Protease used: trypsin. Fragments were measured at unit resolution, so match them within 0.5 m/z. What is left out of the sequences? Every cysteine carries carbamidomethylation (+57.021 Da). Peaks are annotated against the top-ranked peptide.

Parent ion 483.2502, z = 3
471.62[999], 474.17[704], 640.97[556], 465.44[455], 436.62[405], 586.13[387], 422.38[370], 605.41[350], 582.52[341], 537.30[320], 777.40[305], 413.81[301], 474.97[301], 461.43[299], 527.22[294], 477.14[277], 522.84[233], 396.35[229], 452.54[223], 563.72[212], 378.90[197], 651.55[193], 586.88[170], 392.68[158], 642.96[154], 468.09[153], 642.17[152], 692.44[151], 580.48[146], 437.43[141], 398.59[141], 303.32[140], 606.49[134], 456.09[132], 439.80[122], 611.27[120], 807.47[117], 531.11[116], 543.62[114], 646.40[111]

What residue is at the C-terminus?
Lysine, written K.

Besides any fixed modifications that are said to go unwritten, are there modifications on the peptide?
None to report.

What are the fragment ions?
605.41 is y5, 303.32 is y5(2+), 692.44 is y6, 807.47 is y7, 461.43 is y8(2+), 611.27 is y11(2+), 646.40 is y12(2+), 396.35 is b4, 378.90 is b7(2+), 422.38 is b8(2+), 651.55 is b12(2+), 527.22 is b5 or y9(2+), 606.49 is y5+i

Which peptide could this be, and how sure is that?
RAPAMNDSPTFIK - 99%

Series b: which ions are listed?
b4, b7, b8 and b12.

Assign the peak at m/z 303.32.
Ion: y5(2+). m/z: 303.32. Corresponds to the last 5 residues (PTFIK), charge 2+.

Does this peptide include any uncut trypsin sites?
Missed after R1; count 1.